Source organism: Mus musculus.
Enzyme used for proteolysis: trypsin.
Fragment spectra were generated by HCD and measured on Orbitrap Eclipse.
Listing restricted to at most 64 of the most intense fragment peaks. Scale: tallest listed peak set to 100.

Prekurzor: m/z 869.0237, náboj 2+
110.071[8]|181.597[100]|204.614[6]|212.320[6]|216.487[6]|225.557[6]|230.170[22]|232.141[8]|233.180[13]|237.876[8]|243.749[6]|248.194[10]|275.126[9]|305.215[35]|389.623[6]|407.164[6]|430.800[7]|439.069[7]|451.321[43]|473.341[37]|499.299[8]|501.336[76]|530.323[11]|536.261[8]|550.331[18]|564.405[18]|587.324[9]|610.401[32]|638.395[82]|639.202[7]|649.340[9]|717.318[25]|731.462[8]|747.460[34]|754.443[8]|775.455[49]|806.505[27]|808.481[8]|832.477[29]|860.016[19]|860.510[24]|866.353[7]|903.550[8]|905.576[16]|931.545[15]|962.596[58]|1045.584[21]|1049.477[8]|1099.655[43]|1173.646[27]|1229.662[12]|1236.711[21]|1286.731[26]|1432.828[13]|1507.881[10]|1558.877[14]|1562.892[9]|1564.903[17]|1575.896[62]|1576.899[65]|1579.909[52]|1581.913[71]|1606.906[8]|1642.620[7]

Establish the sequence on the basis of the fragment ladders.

The precursor has m/z 869.0237 and charge 2+, which gives a neutral mass of 1736.033 Da.

y series, C-terminal residue first, counted from water plus a proton (19.018):
y1 451.321: +432.303 = K(+304.21)
y2 564.405: +113.084 = L/I
y4 806.505: +242.100 = maybe N + Q; order not shown
y5 905.576: +99.071 = V
y6 962.596: +57.020 = G
y7 1099.655: +137.059 = H
y8 1236.711: +137.056 = H
Subtract the last y ion from the whole peptide (MH+): 500.33 = maybe P + V, after taking off the terminal +304.21; order not shown

b series, reading in from the N-terminus, initial value a proton (1.007):
b2 501.336: +500.329 = maybe P + V, after taking off the terminal +304.21; order not shown
b3 638.395: +137.059 = H
b4 775.455: +137.060 = H
b5 832.477: +57.022 = G
b6 931.545: +99.068 = V
b7 1045.584: +114.039 = N
b8 1173.646: +128.062 = Q
b9 1286.731: +113.085 = L/I
From: last b ion; to: whole peptide (MH+ - H2O); difference: 432.30 = K(+304.21)

What the steps support is {500.329}HHGVNQLK[+304.2071]; they leave the rest open. L is written for L/I.

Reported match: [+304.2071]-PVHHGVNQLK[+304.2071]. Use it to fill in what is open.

500.329 = [+304.2071]-PV (calculated 500.328)
Calculated mass 1736.034 Da; observed 1736.033 Da.

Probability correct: 0.99
Explained peaks: 110.07: imm(H); 275.13: HH internal; 305.22: tag ion; 451.32: y1; 473.34: a2; 501.34: b2; 550.33: y7(2+); 564.41: y2; 587.32: b8(2+); 610.40: a3; 638.40: b3; 747.46: a4; 775.46: b4; 806.51: y4; 832.48: b5; 860.02: parent-18(2+); 860.51: parent-17(2+); 903.55: a6; 905.58: y5; 931.55: b6; 962.60: y6; 1045.58: b7; 1099.66: y7; 1173.65: b8; 1236.71: y8; 1286.73: b9